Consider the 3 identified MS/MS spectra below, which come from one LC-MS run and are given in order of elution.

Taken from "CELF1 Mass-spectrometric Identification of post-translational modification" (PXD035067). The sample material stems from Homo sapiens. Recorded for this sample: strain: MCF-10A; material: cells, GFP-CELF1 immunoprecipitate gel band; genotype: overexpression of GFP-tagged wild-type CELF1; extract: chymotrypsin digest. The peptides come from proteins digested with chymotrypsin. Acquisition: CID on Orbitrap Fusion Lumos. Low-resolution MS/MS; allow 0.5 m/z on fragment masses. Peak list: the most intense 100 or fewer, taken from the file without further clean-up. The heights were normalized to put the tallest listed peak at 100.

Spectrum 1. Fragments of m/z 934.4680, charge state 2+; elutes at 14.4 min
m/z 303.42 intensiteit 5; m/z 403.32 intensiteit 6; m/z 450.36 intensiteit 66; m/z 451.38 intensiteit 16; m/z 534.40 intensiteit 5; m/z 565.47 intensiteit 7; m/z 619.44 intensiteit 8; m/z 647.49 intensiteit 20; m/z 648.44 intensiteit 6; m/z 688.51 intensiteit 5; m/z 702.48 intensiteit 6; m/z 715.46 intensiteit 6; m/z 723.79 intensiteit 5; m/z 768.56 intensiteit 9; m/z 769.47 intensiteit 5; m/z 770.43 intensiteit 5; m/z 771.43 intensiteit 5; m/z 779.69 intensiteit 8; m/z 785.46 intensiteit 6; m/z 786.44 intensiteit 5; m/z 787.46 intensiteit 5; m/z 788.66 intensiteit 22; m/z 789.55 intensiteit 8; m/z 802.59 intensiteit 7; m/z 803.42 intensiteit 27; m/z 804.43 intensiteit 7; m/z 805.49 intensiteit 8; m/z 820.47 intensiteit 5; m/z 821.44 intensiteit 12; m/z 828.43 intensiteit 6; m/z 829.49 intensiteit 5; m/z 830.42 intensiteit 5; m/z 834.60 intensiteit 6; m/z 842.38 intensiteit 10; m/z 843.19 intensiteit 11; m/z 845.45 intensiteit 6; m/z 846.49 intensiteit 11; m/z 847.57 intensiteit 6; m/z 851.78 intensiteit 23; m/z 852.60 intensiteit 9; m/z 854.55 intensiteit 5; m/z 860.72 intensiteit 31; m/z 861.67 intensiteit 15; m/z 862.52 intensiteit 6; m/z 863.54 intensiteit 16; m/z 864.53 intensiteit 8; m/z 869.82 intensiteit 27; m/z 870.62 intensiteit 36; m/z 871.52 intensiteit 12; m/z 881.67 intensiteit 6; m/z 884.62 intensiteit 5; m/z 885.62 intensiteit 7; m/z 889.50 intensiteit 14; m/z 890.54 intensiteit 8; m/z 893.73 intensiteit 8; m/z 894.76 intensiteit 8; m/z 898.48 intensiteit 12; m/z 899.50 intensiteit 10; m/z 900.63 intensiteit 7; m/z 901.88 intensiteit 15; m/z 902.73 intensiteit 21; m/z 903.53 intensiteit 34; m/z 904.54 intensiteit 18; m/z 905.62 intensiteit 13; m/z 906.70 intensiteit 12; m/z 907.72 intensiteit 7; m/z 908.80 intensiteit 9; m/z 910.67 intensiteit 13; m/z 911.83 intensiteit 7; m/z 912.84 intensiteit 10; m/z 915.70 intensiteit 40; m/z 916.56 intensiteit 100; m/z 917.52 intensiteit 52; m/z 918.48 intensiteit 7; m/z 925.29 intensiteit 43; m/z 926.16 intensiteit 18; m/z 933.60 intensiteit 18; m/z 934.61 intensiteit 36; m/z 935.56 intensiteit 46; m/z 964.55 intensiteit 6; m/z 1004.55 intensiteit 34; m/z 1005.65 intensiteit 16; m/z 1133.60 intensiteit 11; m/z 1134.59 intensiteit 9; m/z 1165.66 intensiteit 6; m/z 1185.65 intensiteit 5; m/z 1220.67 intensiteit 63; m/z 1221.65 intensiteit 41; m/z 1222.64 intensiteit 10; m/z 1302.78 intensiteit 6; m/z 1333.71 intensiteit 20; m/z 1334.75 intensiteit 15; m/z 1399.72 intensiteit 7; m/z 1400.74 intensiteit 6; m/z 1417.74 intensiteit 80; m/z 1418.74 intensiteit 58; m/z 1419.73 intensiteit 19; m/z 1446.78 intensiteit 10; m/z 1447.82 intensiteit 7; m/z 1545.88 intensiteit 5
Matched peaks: 450.36: y3+ +KRF, 565.47: y4+ +D, 702.48: y5+ +H, 903.53: y8+ +GGS, 1004.55: y9+ +T, 1133.60: y10+ +E, 1220.67: y11+ +S, 1333.71: y12+ +I, 1446.78: y13+ +L, 788.66: y14++ +E, 534.40: b4+, 647.49: b5+ +I, 863.54: b7+ +SE, 964.55: b8+ +T, 1165.66: b11+ +GGS, 1302.78: b12+ +H, 1417.74: b13+ +D, 1545.88: b14+ +K, 828.43: y7-H2O+, 403.32: b3-H2O+, 845.45: b7-H2O+, 1399.72: b13-H2O+, 619.44: a5+, 846.49: y7+ or b7-NH3+, 925.29: prec-H2O++, 451.38: y3+ M+1, 648.44: b5+ M+1, 864.53: b7+ M+1, 904.54: y8+ M+1, 1005.65: y9+ M+1, 1134.59: y10+ M+1, 1221.65: y11+ M+1, 1334.75: y12+ M+1, 1418.74: b13+ M+1, 1447.82: y13+ M+1
First choice: KYELISETGGSHDKRF picked at isotope +1
Certainty: 99%

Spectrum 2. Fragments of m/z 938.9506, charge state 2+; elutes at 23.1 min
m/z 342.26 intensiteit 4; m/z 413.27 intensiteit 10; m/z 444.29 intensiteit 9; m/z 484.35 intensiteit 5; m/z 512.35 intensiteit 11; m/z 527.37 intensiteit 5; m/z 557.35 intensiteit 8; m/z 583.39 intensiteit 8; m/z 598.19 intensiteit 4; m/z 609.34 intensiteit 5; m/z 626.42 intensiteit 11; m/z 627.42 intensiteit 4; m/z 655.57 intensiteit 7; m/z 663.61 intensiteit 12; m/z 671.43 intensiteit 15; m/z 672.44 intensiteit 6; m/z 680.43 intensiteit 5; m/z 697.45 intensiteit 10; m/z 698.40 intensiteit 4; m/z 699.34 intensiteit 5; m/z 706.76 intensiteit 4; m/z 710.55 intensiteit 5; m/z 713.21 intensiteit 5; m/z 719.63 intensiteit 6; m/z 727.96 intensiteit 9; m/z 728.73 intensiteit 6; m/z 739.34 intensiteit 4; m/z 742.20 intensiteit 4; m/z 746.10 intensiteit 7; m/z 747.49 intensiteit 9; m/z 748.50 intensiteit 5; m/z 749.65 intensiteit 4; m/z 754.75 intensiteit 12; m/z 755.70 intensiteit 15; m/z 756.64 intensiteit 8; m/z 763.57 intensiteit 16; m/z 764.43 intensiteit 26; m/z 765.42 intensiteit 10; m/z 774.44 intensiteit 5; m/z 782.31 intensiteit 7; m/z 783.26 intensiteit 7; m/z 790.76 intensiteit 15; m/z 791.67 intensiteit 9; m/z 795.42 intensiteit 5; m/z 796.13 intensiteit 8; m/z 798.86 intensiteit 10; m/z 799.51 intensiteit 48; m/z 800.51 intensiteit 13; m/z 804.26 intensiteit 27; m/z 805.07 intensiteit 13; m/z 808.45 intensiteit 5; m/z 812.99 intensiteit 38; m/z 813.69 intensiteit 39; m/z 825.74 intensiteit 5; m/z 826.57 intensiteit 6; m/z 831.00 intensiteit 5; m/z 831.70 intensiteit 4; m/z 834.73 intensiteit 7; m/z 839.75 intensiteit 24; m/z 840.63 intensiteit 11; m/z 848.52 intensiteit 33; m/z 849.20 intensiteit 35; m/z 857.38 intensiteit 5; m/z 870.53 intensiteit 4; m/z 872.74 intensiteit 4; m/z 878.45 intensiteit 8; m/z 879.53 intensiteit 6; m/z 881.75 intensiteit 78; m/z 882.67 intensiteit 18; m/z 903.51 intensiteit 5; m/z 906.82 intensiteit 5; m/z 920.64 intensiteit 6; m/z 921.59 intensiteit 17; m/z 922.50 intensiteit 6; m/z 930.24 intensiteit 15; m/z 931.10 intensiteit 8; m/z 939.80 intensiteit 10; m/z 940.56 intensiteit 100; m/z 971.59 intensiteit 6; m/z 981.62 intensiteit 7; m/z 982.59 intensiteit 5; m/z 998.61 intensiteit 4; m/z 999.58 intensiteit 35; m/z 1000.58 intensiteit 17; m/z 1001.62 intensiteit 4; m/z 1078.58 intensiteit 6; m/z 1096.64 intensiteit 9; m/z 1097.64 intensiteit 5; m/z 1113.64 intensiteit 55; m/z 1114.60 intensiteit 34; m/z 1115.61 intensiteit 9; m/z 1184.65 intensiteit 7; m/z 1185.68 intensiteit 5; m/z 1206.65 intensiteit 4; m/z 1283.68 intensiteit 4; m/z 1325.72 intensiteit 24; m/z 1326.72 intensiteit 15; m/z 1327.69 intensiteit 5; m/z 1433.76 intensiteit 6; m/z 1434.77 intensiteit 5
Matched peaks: 764.43: y7+, 878.45: y8+ +N, 1078.58: y10+ +SI, 1206.65: y11+ +K, 1433.76: y13+ +LN, 881.75: y16++ +GRD, 444.29: b4+, 557.35: b5+ +L, 671.43: b6+ +N, 799.51: b7+ +K, 999.58: b9+ +SI, 1113.64: b10+ +N, 1325.72: b12+ +PD, 663.61: b12++, 727.96: b13++ +E, 763.57: b14++ +A, 812.99: b15++ +V, 848.52: b16++ +A, 981.62: b9-H2O+, 1096.64: b10-NH3+, 971.59: a9+, 930.24: prec-H2O++, 672.44: b6+ M+1, 765.42: y7+ M+1, 800.51: b7+ M+1, 1000.58: b9+ M+1, 1097.64: b10-NH3+ M+1, 1114.60: b10+ M+1, 1326.72: b12+ M+1, 1434.77: y13+ M+1
First choice: N[Deamidated]GRDLNKSINPDEAVAY
Certainty: 95%

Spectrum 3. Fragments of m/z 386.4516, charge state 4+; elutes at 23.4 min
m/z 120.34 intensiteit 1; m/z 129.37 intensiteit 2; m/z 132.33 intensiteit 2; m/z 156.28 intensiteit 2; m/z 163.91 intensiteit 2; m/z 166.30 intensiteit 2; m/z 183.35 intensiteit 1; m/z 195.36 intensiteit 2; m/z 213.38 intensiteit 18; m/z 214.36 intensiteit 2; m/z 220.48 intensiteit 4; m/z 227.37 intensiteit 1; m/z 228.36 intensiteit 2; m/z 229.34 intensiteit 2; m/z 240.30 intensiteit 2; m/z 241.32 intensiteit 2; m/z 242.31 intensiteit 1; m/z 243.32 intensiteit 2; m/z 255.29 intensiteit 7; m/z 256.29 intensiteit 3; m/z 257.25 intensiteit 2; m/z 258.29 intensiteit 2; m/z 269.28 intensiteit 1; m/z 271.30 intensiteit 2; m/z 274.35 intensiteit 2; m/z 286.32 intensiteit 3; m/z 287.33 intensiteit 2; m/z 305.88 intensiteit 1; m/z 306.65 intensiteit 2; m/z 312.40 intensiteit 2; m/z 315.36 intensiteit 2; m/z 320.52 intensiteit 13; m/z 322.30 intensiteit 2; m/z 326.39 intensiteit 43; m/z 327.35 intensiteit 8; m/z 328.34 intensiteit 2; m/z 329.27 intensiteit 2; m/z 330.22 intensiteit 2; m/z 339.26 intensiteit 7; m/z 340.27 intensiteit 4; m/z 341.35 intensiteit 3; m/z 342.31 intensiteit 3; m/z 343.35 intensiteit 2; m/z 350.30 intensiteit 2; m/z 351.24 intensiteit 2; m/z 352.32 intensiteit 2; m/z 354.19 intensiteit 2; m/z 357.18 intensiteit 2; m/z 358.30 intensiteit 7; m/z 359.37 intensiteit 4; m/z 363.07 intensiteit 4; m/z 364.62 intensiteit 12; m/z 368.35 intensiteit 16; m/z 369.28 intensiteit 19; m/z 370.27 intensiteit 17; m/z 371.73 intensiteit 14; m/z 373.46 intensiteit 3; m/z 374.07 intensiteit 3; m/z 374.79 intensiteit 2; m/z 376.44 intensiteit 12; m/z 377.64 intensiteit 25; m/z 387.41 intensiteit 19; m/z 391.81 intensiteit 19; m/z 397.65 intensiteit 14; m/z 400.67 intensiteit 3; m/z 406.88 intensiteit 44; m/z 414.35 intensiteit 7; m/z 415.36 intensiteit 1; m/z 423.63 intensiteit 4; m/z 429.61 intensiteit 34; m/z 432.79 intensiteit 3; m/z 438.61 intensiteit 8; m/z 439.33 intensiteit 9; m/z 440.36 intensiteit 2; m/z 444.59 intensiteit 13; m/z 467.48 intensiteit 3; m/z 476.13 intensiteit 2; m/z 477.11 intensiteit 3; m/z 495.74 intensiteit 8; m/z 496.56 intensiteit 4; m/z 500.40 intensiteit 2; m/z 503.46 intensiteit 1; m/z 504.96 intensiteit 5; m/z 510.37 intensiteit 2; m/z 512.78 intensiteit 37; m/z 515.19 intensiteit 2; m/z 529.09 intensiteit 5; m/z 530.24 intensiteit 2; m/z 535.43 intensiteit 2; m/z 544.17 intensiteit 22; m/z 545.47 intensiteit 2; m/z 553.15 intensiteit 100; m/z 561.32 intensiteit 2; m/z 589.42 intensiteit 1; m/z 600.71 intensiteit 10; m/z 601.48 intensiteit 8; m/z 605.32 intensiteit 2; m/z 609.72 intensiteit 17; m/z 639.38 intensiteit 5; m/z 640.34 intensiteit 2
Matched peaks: 156.28: y1+ +H, 213.38: y2+ +G, 326.39: y3+ +L, 439.33: y4+ +I, 377.64: y10+++, 414.35: b4+, 495.74: b9++, 553.15: b10++ +N, 369.28: b10+++, 609.72: b11++ +I, 406.88: b11+++, 444.59: b12+++ +L, 415.36: b4+ M+1, 440.36: y4+ M+1
First choice: KGIDFKEDGNILGH
Certainty: 99%